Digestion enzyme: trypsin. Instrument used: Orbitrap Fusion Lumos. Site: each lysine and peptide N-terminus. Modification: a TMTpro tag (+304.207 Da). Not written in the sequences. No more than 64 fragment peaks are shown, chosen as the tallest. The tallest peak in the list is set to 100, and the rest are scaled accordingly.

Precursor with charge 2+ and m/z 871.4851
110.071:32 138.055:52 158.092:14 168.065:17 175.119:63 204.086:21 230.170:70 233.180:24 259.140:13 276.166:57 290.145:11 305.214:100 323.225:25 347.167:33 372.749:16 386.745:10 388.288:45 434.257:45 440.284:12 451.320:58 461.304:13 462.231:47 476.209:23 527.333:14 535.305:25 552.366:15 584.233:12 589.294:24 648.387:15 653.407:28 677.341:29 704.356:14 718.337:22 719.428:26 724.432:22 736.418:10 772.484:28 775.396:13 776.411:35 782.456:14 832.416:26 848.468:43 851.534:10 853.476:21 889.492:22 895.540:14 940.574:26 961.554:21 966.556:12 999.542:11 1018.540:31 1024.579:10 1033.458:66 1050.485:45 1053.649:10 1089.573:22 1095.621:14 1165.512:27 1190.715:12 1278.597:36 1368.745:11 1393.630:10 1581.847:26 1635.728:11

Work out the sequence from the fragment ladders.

For precursor m/z 871.4851 and charge 2+: neutral mass 1740.956 Da.

y series (read from the C-terminus; start 19.018, water plus a proton):
y1 451.320: +432.302 = K(+304.21)
y3 724.432: +273.112 = a gap (could be S + W, in either order)
y4 853.476: +129.044 = E
y5 966.556: +113.080 = L/I
Delta (MH+ - last y): 775.41 = an open gap

b series, read from the N-terminus, beginning at a proton (1.007):
b1 434.257: +433.250 = E with the terminal +304.21
b3 677.341: +243.084 = a gap (could be D + Q, or E + N, or G + W, in either order)
b4 776.411: +99.070 = V
b5 889.492: +113.081 = L/I
b6 1018.540: +129.048 = E
b7 1089.573: +71.033 = A
Gap from the last b ion to MH+ - H2O: 634.38 = an open gap

Across the two ladders, b 1089.573 to the complement of y 451.320: 202.08 = a gap (could be A + M, or C + V, or D + S, or T + T, in either order)

These singly charged ions give only part of the sequence: E[243.084 Da]VLEA[202.08 Da]K. Mass does not tell L from I, so L stands for either.

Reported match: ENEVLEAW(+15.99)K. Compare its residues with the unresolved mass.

NE weighs 243.086, for the gap of 243.084.
W(+15.99) weighs 202.074, for the gap of 202.08.
The peptide's calculated mass is 1740.954 Da.

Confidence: fairly confident, 90%
Identified fragments: 451.320 [y1], 724.432 [y3], 853.476 [y4], 966.556 [y5], 434.257 [b1], 677.341 [b3], 776.411 [b4], 889.492 [b5], 1018.540 [b6], 1089.573 [b7], 305.214 [whole tag]